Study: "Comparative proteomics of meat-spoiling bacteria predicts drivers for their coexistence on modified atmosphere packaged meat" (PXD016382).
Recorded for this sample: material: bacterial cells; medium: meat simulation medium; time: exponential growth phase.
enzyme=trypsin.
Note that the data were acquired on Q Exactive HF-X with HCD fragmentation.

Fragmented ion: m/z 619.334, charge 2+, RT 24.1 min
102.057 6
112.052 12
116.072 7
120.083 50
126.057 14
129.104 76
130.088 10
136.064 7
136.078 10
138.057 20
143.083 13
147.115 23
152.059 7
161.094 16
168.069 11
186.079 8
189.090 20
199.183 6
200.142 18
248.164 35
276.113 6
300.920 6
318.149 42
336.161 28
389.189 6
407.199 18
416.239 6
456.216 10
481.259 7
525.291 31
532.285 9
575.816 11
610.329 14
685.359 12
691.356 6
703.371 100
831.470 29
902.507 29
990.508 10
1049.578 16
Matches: {"STFAKPTQETK": "confident, 99%"}
Formula: C54H88N14O19 | Explained intensity: 81% | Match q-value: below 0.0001 | Precursor neutral mass: 1236.653 Da | Order not fixed by the main ion series: P6-E9
Peak assignments: 102.057: immonium E, 120.083: immonium F, 129.104: y1-H2O, 130.088: y1-NH3, 147.115: y1, 161.094: a2, 189.090: b2, 200.142: int(AK), 248.164: y2, 318.149: b3-H2O, 336.161: b3, 389.189: b4-H2O, 407.199: b4, 416.239: y7²⁺, 456.216: int(PTQE), 525.291: y9²⁺, 575.816: y10²⁺, 610.329: prec-H2O²⁺, 685.359: y6-H2O, 703.371: y6, 831.470: y7, 902.507: y8, 990.508: b9, 1049.578: y9